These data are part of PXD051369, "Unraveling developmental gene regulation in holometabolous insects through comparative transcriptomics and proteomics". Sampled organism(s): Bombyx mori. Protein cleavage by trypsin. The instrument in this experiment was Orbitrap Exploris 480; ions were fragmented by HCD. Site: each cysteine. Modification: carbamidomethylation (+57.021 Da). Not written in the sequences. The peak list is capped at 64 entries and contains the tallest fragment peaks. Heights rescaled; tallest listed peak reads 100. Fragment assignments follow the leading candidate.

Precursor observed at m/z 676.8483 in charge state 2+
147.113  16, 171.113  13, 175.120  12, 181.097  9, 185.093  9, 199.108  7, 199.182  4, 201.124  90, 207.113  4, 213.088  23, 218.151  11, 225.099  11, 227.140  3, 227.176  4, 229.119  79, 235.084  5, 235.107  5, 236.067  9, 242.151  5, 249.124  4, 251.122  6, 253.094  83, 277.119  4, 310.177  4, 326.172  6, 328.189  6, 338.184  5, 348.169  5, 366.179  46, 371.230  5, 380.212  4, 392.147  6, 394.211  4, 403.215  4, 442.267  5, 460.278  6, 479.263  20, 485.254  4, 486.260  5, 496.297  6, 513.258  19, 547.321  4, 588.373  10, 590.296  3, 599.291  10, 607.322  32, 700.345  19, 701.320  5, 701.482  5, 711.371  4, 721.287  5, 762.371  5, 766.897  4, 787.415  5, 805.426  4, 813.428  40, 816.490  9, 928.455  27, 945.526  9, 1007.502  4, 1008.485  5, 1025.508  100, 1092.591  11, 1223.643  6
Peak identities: 175.120 y1 | 338.184 y2 | 485.254 y3 | 599.291 y4 | 700.345 y5 | 813.428 y6 | 928.455 y7 | 1025.508 y8 | 513.258 y8^2+ | 229.119 b2 | 328.189 b3 | 1007.502 y8-18 | 1008.485 y8-17 | 310.177 b3-18 | 201.124 a2 | 185.093 PD-28 internal | 213.088 PD internal | 326.172 PDL internal
Match: DLVPDLTNFYR
Conf.: 0.99
Competing matches: -
Modifications: none; Elemental formula: C62H93N15O19; Theoretical neutral mass: 1351.6772 Da; Explained intensity: 51%; Cleavages seen: 9 of 10; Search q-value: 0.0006; From protein: Succinate dehydrogenase [ubiquinone] iron-sulfur subunit, mitochondrial (101746165, A0A8R1WPG9); Species: Bombyx mori; Precursor neutral mass: 1351.682 Da